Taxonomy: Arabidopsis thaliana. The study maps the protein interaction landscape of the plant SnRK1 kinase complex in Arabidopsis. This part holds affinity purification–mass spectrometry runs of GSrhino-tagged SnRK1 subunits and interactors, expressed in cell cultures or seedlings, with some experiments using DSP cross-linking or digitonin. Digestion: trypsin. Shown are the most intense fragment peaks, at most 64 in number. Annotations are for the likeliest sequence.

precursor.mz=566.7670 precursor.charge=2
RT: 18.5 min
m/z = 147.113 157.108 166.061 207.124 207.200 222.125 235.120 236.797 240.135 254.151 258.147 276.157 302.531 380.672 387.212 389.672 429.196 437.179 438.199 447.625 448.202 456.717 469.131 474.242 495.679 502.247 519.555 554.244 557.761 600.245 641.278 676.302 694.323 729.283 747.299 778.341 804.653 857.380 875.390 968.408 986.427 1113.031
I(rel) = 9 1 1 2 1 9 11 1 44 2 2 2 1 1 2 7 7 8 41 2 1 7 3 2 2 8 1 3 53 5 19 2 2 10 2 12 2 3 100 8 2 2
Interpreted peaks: 147.113 is y1, 207.124 is internal-PH-CO, 235.120 is internal-PH, 240.135 is b2-H2O, 258.147 is b2, 276.157 is y2, 380.672 is y6-H2O++, 389.672 is y6++, 429.196 is b7++, 437.179 is internal-PHSD, 438.199 is y7++, 474.242 is b4-H2O, 502.247 is y8++, 554.244 is y4, 557.761 is parent-H2O++, 600.245 is internal-PHSDY, 641.278 is y5, 676.302 is b6-H2O, 694.323 is b6, 729.283 is internal-PHSDYE, 778.341 is y6, 857.380 is b7, 875.390 is y7, 968.408 is b8-H2O, 986.427 is b8
Putative IDs:
1. EKPHSDYEK: 0.99
PTMs: none; Molecular formula: C49H73N13O18; Precursor mass error: -0.2 ppm; Backbone bonds with an ion: 8 of 8; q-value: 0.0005; Precursor neutral mass: 1131.519 Da; Residues whose order the peaks leave open: none